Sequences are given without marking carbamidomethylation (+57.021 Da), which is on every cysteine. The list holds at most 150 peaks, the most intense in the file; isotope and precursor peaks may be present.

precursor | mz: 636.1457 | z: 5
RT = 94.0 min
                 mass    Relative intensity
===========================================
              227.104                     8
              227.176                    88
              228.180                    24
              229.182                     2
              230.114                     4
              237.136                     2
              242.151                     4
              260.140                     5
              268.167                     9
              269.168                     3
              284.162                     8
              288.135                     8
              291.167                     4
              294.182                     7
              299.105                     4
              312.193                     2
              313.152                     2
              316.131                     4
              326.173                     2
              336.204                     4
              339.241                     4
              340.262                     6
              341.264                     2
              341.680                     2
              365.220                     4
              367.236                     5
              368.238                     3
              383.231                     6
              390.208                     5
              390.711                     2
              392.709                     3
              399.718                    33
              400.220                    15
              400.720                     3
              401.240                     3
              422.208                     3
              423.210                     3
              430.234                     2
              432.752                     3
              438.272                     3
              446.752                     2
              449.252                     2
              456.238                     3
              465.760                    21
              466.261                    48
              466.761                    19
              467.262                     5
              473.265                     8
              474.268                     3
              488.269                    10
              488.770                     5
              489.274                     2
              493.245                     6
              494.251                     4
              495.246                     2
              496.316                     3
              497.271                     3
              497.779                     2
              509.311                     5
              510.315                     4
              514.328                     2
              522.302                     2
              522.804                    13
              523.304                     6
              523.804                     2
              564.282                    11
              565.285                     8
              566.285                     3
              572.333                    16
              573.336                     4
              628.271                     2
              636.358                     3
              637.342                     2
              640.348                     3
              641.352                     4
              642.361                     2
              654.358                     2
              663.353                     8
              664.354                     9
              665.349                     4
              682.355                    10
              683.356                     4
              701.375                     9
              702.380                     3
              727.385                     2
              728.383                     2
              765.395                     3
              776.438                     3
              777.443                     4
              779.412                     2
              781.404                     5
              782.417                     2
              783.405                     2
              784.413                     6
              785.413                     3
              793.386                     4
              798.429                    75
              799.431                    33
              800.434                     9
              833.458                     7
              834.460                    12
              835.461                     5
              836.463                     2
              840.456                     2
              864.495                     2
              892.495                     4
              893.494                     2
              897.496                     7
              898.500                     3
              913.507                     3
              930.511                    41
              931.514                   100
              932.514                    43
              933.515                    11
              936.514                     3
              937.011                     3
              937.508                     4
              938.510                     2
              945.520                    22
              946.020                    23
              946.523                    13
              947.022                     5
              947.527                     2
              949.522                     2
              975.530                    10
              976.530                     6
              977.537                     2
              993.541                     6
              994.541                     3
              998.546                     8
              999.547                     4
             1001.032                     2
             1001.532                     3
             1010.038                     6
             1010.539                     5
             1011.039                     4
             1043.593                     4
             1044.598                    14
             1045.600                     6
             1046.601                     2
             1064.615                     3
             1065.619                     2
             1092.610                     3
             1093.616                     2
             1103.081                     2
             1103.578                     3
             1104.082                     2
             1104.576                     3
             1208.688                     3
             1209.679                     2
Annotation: y2 +FR[+14.0157] (336.20), y3 +H (473.27), y3++ (237.14), y4 +V (572.33), y5 +E (701.38), y6 +P (798.43), y6++ (399.72), y7 +V (897.50), y7++ (449.25), y8 +T (998.55), y10 +PL (1208.69), y14++ (840.46), y16++ +PL (945.52), y17++ +E (1010.04), y18++ +W (1103.08), b4 (401.24), b5 +I (514.33), y3-NH3 (456.24), y6-NH3 (781.40), y16-H2O++ (936.51), y16-NH3++ (937.01), y17-H2O++ (1001.03), b4-H2O (383.23), b5-H2O (496.32), int(TGA) (230.11), int(PLG) (268.17), int(PLT-H2O) (294.18), int(PLT) (312.19), int(VPE) (326.17), int(IQTG) (400.22), int(STIQ) (430.23), int(PLGREE) (682.36), int(PLG) isotope (269.17), y3 isotope (474.27), y4 isotope (573.34), int(PLGREE) isotope (683.36), y5 isotope (702.38), y6 isotope (799.43), y6 2nd isotope (800.43), y7 isotope (898.50), y16-NH3++ isotope (937.51), y16++ isotope (946.02), y16++ 2nd isotope (946.52), y16++ 3rd isotope (947.02), y8 isotope (999.55), y17-H2O++ isotope (1001.53), y17++ isotope (1010.54), y17++ 2nd isotope (1011.04), y18++ isotope (1103.58), y18++ 2nd isotope (1104.08), y18++ 3rd isotope (1104.58)
Proposed sequence: VISTIQTGATWEPLGREEPLTVPEVHFR[+14.0157]
How sure: probable, 85%
Competing matches: none in contention
PTMs: methylation on R28 | Precursor error: +8.0 ppm | Share of listed intensity explained: 35% | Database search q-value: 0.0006 | Neutral mass: 3175.692 Da

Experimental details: The study's record names Candidatus Kuenenia stuttgartensis and Candidatus Brocadia sapporoensis. Recorded for this sample: material: enrichment culture biomass. Proteins were digested with trypsin. Spectra were acquired by HCD fragmentation; the instrument was Q Exactive.